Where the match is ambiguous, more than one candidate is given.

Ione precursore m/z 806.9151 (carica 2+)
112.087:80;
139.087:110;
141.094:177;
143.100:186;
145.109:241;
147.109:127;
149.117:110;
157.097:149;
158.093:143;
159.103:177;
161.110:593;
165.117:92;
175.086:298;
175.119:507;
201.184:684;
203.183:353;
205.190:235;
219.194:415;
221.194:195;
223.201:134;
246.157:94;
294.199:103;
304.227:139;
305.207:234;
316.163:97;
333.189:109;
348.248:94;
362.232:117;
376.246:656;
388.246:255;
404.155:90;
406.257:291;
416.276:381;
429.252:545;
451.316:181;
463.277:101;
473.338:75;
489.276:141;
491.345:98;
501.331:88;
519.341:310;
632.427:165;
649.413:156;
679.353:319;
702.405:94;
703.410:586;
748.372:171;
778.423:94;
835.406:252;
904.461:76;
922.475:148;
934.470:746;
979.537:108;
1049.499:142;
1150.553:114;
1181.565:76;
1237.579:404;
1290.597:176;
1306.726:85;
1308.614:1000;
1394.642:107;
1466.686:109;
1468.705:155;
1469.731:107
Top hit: [+304.2054]-ASTDVSGW[+15.9949]GVSAR (prob. 90%)
Modified residues: an iTRAQ 8-plex tag on the N-terminus and oxidation on W8 | Formula: C61[13C]7H109N20[15N]O24 | Calculated mass: 1611.8160 Da | Protein's organism: Phaeodactylum tricornutum | Precursor neutral mass: 1611.816 Da
Fragment assignments:
- 112.09: Imm-R-17
- 158.09: y1-17
- 175.12: y1
- 246.16: y2
- 316.16: y3-17
- 333.19: y3
- 348.25: a1
- 376.25: b1
- 404.16: int(SGW[+15.9949]G)
- 463.28: b2
- 489.28: y5
- 679.35: b4
- 748.37: y7
- 778.42: b5
- 835.41: y8
- 904.46: b7-18
- 922.48: b7
- 934.47: y9
- 1049.50: y10
- 1150.55: y11
- 1181.57: b9
- 1237.58: y12

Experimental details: Organism of origin: Phaeodactylum tricornutum. Sample conditions: material: cells. Proteins were subjected to digestion with trypsin. The instrument in this experiment was LTQ Orbitrap Velos.